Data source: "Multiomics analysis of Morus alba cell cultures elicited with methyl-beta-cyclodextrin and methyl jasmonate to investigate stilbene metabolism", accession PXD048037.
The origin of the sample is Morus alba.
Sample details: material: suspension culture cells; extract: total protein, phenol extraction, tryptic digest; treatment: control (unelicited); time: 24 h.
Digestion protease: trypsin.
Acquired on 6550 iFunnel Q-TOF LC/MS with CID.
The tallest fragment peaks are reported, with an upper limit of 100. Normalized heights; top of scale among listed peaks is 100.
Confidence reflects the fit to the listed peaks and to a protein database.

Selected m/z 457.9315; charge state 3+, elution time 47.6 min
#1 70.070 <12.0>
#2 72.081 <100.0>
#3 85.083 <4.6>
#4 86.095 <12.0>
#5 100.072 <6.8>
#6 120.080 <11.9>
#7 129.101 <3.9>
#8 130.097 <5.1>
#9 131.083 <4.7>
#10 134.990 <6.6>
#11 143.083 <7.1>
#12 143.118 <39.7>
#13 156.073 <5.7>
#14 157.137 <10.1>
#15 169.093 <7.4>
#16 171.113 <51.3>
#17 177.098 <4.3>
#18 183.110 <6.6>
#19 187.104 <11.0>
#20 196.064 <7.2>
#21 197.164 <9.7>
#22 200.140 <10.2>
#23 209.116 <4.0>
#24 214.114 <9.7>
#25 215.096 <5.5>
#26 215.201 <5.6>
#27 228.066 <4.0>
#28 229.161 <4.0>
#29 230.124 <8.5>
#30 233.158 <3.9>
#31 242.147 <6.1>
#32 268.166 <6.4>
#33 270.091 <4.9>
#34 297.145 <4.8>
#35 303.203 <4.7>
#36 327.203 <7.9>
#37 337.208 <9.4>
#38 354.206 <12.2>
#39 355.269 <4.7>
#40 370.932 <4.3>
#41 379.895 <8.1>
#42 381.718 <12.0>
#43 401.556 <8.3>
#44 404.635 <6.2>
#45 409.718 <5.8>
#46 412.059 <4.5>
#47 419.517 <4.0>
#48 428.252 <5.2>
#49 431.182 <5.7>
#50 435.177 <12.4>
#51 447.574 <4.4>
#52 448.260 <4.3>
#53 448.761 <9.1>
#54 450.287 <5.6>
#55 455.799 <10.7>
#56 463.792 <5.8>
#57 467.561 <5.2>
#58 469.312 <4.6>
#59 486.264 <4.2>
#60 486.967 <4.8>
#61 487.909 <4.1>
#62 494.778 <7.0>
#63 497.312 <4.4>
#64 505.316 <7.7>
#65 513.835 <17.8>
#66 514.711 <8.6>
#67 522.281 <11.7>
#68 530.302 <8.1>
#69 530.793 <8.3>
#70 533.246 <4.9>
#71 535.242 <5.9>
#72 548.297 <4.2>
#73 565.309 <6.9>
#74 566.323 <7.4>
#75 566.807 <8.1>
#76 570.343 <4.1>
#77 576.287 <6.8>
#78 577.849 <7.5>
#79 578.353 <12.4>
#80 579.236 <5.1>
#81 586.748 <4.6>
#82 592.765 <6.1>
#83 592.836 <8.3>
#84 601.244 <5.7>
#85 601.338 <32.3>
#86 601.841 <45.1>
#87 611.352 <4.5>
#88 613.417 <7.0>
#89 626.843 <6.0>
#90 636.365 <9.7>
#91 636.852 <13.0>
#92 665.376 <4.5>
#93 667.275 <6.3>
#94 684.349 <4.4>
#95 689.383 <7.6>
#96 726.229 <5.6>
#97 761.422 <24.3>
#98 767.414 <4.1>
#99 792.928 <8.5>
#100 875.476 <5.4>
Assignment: VAAAALNPVDFKR
Conf.: moderate
Close rivals: VAAAAINPVDFKR - very low
I/L variants: identical fragment masses.
Precursor neutral mass: 1370.773 Da
Fragment annotation, assuming the first: 72.08 imm. V; 86.10 imm. L/I; 120.08 imm. F; 143.12 a2; 171.11 b2; 242.15 b3; 327.20 int AAAL; 450.29 y3; 469.31 a6; 486.26 y8-NH3^2; 494.78 y8^2; 497.31 b6; 530.30 y9^2; 565.31 y4; 592.84 y11-NH3^2; 601.34 y11^2; 601.84 y11^2 M+1; 611.35 b7; 636.85 y12^2; 761.42 y6; 875.48 y7